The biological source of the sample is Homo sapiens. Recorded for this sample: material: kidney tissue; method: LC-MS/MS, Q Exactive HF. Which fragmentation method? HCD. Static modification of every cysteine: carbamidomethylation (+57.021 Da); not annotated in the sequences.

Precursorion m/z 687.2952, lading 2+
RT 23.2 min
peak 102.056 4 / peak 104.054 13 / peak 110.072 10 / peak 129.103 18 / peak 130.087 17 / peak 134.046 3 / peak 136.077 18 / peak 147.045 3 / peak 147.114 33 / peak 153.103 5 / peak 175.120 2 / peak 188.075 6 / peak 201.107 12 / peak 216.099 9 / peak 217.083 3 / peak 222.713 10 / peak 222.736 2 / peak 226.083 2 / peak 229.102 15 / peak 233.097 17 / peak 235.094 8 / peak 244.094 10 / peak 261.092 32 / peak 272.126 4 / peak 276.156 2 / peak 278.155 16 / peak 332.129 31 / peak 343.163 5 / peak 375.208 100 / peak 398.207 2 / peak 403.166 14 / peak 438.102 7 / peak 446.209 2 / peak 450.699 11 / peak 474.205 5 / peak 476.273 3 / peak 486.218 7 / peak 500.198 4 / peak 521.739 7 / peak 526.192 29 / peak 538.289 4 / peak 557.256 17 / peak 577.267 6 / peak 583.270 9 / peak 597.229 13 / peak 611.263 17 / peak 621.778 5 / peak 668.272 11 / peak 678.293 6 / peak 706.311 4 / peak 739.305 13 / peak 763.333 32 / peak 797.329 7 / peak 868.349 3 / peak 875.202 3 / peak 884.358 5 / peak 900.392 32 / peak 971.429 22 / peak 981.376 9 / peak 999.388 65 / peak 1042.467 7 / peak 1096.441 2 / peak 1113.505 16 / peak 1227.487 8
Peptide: MEAAAHGESDPMK
Confidence: almost certain, 99%
Modifications: none | Theoretical neutral mass: 1372.5751 Da | Mass error: +0.5 ppm | Taxon: Homo sapiens | Precursor neutral mass: 1372.576 Da | Residues the ladder does not order: none
Peak labels: imm. E at 102.06; imm. M at 104.05; imm. H at 110.07; y1-H2O at 129.10; y1-NH3 at 130.09; y1 at 147.11; int. PM-CO at 201.11; int. ES at 217.08; int. PM at 229.10; a2 at 233.10; b2 at 261.09; int. EAA at 272.13; y2 at 278.16; b3 at 332.13; int. EAAA at 343.16; y3 at 375.21; b4 at 403.17; a5 at 446.21; y8^2 at 450.70; b5 at 474.21; y9^2 at 486.22; b10^2 at 500.20; y10^2 at 521.74; y11^2 at 557.26; y5 at 577.27; a6 at 583.27; b6 at 611.26; y12^2 at 621.78; parent-H2O^2 at 678.29; y6 at 706.31; y7 at 763.33; b8 at 797.33; b9 at 884.36; y8 at 900.39; y9 at 971.43; b10-H2O at 981.38; b10 at 999.39; y10 at 1042.47; b11 at 1096.44; y11 at 1113.51; b12 at 1227.49